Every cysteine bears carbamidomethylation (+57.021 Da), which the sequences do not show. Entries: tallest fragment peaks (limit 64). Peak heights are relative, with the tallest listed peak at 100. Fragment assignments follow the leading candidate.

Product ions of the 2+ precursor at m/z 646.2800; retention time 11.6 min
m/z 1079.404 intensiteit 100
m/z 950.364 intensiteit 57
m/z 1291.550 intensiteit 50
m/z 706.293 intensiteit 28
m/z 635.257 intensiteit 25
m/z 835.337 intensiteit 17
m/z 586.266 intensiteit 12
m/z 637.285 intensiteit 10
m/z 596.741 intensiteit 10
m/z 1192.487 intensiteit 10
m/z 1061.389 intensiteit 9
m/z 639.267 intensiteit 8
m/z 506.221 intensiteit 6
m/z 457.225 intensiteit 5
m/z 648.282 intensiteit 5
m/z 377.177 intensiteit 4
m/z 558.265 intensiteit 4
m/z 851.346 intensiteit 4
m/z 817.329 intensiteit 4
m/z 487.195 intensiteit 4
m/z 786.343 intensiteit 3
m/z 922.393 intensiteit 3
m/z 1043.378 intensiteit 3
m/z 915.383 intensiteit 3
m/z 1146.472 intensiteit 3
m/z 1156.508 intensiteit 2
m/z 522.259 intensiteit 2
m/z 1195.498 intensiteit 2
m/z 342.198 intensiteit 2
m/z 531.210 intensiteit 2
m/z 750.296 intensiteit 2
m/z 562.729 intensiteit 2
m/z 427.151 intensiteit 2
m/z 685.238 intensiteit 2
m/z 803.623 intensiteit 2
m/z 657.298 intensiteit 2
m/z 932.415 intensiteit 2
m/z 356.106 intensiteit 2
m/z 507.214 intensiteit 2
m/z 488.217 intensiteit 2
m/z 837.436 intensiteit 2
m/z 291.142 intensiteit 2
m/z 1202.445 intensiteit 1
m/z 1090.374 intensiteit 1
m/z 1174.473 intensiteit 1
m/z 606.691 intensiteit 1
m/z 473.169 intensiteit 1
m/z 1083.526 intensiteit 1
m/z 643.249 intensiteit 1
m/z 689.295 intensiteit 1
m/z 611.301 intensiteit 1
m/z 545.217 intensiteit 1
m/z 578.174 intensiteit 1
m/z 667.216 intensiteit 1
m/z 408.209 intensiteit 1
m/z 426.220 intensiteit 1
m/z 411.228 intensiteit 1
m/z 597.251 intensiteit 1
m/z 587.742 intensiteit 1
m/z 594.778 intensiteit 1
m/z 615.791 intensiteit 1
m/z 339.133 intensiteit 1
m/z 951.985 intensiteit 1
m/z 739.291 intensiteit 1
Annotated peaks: 342.198 = b3, 377.177 = y3, 457.225 = b4, 487.195 = internal LEDE, 506.221 = y4, 586.266 = b5, 587.742 = y10-H2O(2+), 596.741 = y10(2+), 635.257 = y5, 637.285 = precursor-H2O(2+), 657.298 = b6, 706.293 = y6, 786.343 = b7, 817.329 = y7-H2O, 835.337 = y7, 915.383 = b8, 950.364 = y8, 1061.389 = y9-H2O, 1079.404 = y9, 1174.473 = y10-H2O, 1192.487 = y10, 1291.550 = precursor
Peptide matches:
1. VLEDEAEESDR (confidence 99%)
Mods: none; Chemical formula: C51H82N14O25; Matched intensity: 81%; Source protein: Tropomyosin (PDIGIT_LOCUS14794, A0A9W4USX4); Position in protein: 90-100; Protein's organism: Periconia digitata; Stretches of unproven order: S9-R11

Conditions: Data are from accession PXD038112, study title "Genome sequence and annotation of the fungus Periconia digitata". This sample is of Periconia digitata origin. Conditions of this sample: strain: Y3 (CNCM I-4278); material: mycelium. Protein digestion was performed with trypsin. Data were collected on timsTOF Pro.